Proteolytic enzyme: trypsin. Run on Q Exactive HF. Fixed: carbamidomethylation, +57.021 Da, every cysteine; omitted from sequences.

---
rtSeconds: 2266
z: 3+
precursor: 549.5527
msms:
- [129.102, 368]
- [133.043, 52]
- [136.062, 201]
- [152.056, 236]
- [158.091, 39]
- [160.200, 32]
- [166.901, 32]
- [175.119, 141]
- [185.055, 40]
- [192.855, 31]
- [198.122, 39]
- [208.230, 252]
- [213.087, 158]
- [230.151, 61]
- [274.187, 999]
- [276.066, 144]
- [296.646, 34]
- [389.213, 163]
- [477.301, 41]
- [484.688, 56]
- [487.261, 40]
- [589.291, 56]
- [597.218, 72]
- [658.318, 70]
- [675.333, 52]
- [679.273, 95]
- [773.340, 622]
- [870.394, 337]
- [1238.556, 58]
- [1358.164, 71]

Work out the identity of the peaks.
175.119 [y1] | 274.187 [y2] | 389.213 [y3] | 589.291 [y5] | 484.688 [y8^2] | 230.151 [b2] | 679.273 [b6] | 158.091 [y1-17] | 658.318 [y6-98] | 773.340 [y7-98] | 870.394 [y8-98] | 213.087 [int(PD)] | 276.066 [int(CD)] | 133.043 [imm. C(cam)]

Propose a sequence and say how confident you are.
1) TKCDSSPDS[+79.9663]AEDVR	near certain, 98%

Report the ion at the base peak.
The ion at m/z 274.187 is y2, corresponding to the last 2 residues (VR), charge 1+.

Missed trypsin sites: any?
1 missed, following K2.

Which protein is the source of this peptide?
Alpha-2-HS-glycoprotein (AHSG, P12763, Bos taurus), residues 130 to 143.